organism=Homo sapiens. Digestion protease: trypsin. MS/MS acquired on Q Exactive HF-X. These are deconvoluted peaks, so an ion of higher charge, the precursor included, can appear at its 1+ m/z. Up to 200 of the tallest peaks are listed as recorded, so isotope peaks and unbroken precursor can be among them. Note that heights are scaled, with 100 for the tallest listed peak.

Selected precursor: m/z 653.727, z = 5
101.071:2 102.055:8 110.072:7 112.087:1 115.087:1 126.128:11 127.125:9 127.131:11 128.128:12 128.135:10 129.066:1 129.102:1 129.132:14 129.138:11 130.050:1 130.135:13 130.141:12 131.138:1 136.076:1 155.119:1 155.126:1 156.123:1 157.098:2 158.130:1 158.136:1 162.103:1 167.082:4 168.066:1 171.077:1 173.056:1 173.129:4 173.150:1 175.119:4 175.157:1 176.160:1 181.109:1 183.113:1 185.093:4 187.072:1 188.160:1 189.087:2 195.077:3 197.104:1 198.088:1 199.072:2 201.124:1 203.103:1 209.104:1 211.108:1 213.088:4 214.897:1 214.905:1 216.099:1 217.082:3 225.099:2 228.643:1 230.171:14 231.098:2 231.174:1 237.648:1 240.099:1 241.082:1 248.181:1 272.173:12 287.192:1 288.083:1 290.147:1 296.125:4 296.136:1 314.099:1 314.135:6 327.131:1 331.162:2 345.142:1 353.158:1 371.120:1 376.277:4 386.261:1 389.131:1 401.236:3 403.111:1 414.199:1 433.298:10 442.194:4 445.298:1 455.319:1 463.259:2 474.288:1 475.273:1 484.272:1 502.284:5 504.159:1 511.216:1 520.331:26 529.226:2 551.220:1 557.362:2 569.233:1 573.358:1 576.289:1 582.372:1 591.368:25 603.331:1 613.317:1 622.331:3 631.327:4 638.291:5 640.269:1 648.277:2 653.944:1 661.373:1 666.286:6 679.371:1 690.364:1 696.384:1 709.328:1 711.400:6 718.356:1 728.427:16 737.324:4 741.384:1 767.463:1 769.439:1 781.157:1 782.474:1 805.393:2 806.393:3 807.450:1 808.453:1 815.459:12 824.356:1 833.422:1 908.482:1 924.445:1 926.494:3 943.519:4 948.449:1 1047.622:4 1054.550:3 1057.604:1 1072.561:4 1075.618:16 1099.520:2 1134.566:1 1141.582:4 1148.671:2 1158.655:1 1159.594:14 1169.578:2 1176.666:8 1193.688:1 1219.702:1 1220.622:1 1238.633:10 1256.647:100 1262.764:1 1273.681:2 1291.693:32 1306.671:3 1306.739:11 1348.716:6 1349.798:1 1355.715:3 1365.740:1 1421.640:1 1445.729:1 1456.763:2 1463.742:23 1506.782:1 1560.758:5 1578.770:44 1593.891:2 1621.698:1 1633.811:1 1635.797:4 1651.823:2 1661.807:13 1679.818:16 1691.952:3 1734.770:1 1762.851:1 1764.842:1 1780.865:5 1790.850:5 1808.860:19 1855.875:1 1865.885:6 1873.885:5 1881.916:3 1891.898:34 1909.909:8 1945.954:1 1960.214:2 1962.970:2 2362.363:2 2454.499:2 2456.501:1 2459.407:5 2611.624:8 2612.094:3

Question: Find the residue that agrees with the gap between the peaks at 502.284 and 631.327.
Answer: A difference of 129.043 is observed; it matches glutamate (E), residue mass 129.043.

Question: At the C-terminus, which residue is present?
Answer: Lysine, K.

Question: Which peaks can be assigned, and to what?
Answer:
1256.647  y(10)
1578.770  b(11)
1891.898  b(14)-H2O
1291.693  b(8)
520.331  y(3)
591.368  y(4)
1463.742  b(10)
1808.860  b(13)
728.427  y(5)
1075.618  b(6)
1679.818  b(12)
230.171  intact tag
1159.594  y(9)
129.132  tag reporter
130.135  tag reporter
1661.807  b(12)-H2O
128.128  tag reporter
130.141  tag reporter
815.459  y(6)
126.128  tag reporter
129.138  tag reporter
127.131  tag reporter
433.298  y(2)
1238.633  y(10)-H2O
128.135  tag reporter
127.125  tag reporter
1909.909  b(14)
1176.666  b(7)
102.055  imm. E
110.072  imm. H
666.286  internal PSEQSH
314.135  internal PSE
1348.716  b(9)
711.400  y(5)-NH3
502.284  b(3)
1790.850  b(13)-H2O
1560.758  b(11)-H2O
1780.865  a(13)
631.327  b(4)
185.093  internal PS
296.125  internal PSE-H2O
1072.561  y(8)
442.194  internal PSEQ
376.277  y(1)
213.088  internal TE-H2O
1141.582  y(9)-H2O
1047.622  a(6)
173.129  internal TV-CO
167.082  internal PS-H2O
943.519  y(7)
217.082  internal ES
1881.916  a(14)
1054.550  y(8)-H2O
1355.715  y(11)
926.494  y(7)-NH3
401.236  b(2)
157.098  internal PS-CO
1651.823  a(12)
1456.763  y(12)
199.072  internal ES-H2O
529.226  internal PSEQS
1273.681  b(8)-H2O
225.099  internal SH
231.098  internal TE
101.071  imm. Q
463.259  y(7)-H2O++
1148.671  a(7)
189.087  internal ES-CO
1158.655  b(7)-H2O
287.192  b(1)
231.174  intact tag M+1
1445.729  b(10)-H2O
209.104  internal HA
613.317  b(4)-H2O
327.131  internal NTE-H2O
203.103  internal TE-CO
198.088  internal NT-H2O
345.142  internal NTE
216.099  internal NT
1057.604  b(6)-H2O
288.083  internal DGD
173.056  internal DG
661.373  internal SK(tmt)TD
201.124  internal TV
197.104  internal SH-CO
403.111  internal DGDD
131.138  tag reporter
389.131  internal TDGD
353.158  internal QSH
484.272  b(3)-H2O
296.136  internal SHA
690.364  a(5)
445.298  internal SK(tmt)
718.356  b(5)
603.331  a(4)
181.109  internal HA-CO
474.288  a(3)
573.358  y(4)-H2O
183.113  internal TV-H2O

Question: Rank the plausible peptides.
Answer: (tmt)-GNTESK(tmt)TDGDDTETVPSEQSHASGK(tmt)
Match confidence: 99%